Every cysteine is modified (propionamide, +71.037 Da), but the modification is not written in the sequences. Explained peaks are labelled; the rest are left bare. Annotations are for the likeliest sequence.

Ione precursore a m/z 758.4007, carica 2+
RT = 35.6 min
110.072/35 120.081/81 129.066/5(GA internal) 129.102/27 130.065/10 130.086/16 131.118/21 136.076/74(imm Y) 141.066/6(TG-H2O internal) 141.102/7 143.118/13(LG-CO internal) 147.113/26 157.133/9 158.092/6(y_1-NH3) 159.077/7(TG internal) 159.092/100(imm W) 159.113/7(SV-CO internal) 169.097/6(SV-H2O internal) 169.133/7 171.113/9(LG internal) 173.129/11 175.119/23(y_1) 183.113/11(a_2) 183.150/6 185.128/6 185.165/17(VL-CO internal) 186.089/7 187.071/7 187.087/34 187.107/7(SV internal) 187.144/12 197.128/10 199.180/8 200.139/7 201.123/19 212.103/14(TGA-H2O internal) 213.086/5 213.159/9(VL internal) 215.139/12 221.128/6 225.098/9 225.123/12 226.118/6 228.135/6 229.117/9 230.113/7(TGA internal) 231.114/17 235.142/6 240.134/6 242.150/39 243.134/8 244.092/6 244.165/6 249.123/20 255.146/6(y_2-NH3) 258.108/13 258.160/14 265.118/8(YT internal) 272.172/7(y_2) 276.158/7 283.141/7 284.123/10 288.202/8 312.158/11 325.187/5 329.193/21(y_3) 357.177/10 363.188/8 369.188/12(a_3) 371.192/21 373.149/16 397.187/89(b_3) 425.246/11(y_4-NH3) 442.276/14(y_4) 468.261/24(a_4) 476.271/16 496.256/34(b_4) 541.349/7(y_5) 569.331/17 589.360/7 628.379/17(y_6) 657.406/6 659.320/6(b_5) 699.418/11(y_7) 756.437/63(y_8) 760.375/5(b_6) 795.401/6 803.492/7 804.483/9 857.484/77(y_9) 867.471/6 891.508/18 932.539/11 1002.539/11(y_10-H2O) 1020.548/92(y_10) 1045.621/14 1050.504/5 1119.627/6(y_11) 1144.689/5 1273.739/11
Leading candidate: [-17.0265]-QVWVYTGASVLGPR - confident, 99%
Molecular formula: C71H106N18O19; Error: -0.9 ppm; Intensity explained: 51%; Bonds covered: 11 of 13; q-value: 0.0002; Organism: Homo sapiens; Observed mass: 1514.787 Da; Residues the ladder does not order: Q1-W3
Probable co-eluting peptide: LQEVIETLLSLEK, charge 2, m/z 757.94; its peaks: y_1 = 147.11, b_2 = 242.15, y_2 = 276.16, b_3 = 371.19, y_4 = 476.27, y_5 = 589.36, y_7 = 803.49, y_9 = 1045.62, y_10 = 1144.69

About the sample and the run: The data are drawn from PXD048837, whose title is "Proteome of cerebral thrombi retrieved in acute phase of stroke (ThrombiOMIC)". The material is from Homo sapiens. Experimental condition: material: cerebral thrombus; clinical group: acute ischemic stroke with large vessel occlusion; treatment: mechanical thrombectomy; extract: gel portion 130-40 kDa, in-gel tryptic digest. The enzyme used for digestion was trypsin. Fragment spectra were generated by HCD and measured on Q Exactive.